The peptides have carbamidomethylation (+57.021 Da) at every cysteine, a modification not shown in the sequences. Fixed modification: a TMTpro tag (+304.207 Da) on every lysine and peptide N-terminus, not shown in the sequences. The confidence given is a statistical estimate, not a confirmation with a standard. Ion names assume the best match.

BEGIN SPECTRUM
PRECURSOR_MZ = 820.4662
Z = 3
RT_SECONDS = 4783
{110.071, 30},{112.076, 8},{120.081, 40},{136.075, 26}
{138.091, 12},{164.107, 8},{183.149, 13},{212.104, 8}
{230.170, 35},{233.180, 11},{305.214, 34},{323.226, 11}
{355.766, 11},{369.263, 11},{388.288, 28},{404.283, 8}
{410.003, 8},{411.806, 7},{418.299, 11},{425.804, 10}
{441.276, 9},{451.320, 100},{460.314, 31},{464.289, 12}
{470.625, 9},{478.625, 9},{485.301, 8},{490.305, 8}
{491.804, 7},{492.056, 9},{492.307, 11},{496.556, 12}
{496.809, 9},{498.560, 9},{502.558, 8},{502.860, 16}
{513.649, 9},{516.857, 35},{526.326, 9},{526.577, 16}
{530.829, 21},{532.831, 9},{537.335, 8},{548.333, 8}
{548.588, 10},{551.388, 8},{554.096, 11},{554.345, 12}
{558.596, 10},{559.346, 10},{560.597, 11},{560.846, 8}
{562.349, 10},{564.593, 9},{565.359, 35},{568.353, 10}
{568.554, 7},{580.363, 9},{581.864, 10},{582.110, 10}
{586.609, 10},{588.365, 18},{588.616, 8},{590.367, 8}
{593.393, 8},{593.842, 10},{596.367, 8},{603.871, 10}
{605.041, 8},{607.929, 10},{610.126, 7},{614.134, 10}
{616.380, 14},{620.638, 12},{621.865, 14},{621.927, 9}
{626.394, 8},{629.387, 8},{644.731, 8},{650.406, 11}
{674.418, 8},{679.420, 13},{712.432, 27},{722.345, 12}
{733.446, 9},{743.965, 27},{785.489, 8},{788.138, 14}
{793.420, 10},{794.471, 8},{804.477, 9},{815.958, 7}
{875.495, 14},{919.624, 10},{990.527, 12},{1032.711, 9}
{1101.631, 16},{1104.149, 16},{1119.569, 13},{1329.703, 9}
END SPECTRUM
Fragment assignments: y1+ = 451.32; y2+ = 565.36; y3+ = 712.43; y4+ = 875.50; y5+ = 990.53; y6+ = 1119.57; y8+ = 1329.70; b1++ = 369.26; b2++ = 425.80; y2-NH3+ = 548.33; b3-H3PO4+ = 919.62; b3-H3PO4++ = 460.31; b4-H3PO4+ = 1032.71; b4-H3PO4++ = 516.86; b6-H3PO4++ = 621.93; b8-H3PO4++ = 743.97; imm. F = 120.08; imm. Y = 136.08; whole tag = 305.21
Best candidate: KIS[+79.9663]LPIEDYFNK
Reliability: very high
Mods: phosphorylation on S3 | Chemical formula: C93[13C]21H183N18[15N]6O32P | Calculated monoisotopic mass: 2458.3694 Da | Matched intensity: 34% | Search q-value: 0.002 | Neutral mass: 2458.377 Da

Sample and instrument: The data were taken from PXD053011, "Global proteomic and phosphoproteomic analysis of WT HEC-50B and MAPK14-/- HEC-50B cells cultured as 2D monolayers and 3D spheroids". Material from Homo sapiens was analysed. The study asks how 3D spheroid culture, which mimics malignant peritoneal effusion, changes the proteome and phosphoproteome of high grade endometrial carcinoma cells, and whether the kinase MAPK14 (p38a) is needed for these changes. Wild type and MAPK14 knockout HEC-50B cells were grown as 2D monolayers or 3D spheroids for 12 days in biological triplicate, then TMTpro 16plex labelled and pooled. These runs are the phosphopeptide-enriched fractions of the pooled plex. Recorded for this sample: strain: HEC-50B; material: cells; time: 12 days culture; extract: phosphopeptides (Fe-NTA enrichment); mixed conditions: wild type and MAPK14 knockout, 2D monolayer and 3D spheroid; fraction: 2. Cleavage enzyme: trypsin. Note that the data were acquired on Orbitrap Exploris 480 with HCD fragmentation.